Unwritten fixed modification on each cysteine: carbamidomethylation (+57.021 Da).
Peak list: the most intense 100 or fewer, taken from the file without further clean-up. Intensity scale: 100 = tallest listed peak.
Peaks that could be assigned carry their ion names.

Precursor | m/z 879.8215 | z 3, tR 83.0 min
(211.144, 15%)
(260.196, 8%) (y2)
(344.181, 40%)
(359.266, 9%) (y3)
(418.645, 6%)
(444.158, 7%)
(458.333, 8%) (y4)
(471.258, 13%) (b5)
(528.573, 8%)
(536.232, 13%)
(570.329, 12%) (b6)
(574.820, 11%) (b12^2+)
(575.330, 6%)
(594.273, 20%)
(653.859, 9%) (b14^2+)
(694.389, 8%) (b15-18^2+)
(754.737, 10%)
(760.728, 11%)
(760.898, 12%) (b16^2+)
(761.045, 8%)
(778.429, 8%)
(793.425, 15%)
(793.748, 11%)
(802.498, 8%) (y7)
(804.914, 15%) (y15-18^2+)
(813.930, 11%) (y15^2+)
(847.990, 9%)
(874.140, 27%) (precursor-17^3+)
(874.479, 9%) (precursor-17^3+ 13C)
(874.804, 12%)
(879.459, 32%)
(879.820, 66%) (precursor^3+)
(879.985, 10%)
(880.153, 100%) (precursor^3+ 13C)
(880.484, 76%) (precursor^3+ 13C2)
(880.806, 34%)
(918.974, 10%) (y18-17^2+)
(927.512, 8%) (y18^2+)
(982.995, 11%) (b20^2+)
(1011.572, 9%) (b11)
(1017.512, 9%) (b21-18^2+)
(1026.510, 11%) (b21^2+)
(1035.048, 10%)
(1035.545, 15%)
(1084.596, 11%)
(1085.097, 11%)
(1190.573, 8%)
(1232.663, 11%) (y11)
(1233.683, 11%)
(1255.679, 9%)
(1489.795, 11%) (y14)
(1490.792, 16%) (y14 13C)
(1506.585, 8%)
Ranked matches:
1) KGDAVVTIGGLHGTVDSIDESKVVIK	99%
Molecular formula: C115H197N31O39
Theoretical neutral mass: 2636.4385 Da
Explained intensity: 58%
Backbone bonds with an ion: 14 of 25
From protein: Preprotein translocase subunit YajC (yajC, A0ABN3ZCG4)

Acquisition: The sample was prepared from Bacillus atrophaeus ATCC 9372. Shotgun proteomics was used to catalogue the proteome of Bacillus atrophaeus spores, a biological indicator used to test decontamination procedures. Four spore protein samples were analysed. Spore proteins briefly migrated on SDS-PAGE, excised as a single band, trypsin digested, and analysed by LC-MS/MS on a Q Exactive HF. Recorded for this sample: strain: ATCC 9372; material: spores; extract: SDS-PAGE single band, trypsin digest. The protease here was trypsin. The peptides were measured on Q Exactive HF.